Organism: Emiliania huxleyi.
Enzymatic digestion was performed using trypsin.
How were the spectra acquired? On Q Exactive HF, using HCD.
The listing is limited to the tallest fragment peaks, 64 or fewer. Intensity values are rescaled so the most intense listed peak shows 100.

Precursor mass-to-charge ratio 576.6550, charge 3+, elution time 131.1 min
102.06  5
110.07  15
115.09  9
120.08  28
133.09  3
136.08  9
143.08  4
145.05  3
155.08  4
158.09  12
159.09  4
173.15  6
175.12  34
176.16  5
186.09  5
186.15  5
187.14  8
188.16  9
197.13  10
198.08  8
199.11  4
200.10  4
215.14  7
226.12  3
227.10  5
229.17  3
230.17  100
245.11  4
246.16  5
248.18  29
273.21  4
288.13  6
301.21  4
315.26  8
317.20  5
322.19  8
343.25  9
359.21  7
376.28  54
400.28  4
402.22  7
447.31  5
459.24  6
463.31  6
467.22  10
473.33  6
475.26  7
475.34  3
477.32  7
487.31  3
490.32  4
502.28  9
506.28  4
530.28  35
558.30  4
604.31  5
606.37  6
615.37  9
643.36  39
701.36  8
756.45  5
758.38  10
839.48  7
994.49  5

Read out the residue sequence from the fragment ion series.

Precursor at m/z 576.6550 and 3+, hence neutral mass 1726.943 Da.

The y series goes from the C-terminus, and its starting value is water plus a proton (19.018):
y1 175.12: +156.10 = R
y2 246.16: +71.04 = A
y4 475.26: +229.10 = a gap consistent with Q + T
y5 604.31: +129.05 = E
y6 701.36: +97.05 = P
y7 758.38: +57.02 = G
End of the y ladder to MH+: 969.57 = an open gap

From the N-terminus, the b series, with one proton (1.007) as its origin:
b2 402.22: +401.21 = a gap consistent with D + G, after taking off the terminal +229.16
b3 459.24: +57.02 = G
b4 530.28: +71.04 = A
b5 643.36: +113.08 = L/I
b6 756.45: +113.09 = L/I

b 756.45 plus y 758.38 differs from the neutral mass plus two protons by 214.13 = a gap consistent with L/I + T

Result: <401.21>GALL<214.13>GPE<229.10>AR, incomplete where a mass is shown. I and L are not distinguished.

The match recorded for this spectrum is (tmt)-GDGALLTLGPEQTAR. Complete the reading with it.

401.21 = (tmt)-GD (calculated 401.211)
214.13 = TL (calculated 214.132)
229.10 = QT (calculated 229.106)
The peptide's calculated mass is 1726.942 Da.

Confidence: 99%
Ions assigned: 102.06: Imm-E | 158.09: y(1)-NH3 | 175.12: y(1) | 230.17: cleaved tag | 246.16: y(2) | 402.22: b(2) | 459.24: b(3) | 475.26: y(4) | 502.28: a(4) | 530.28: b(4) | 604.31: y(5) | 615.37: a(5) | 643.36: b(5) | 701.36: y(6) | 756.45: b(6) | 758.38: y(7) | 839.48: b(7)-H2O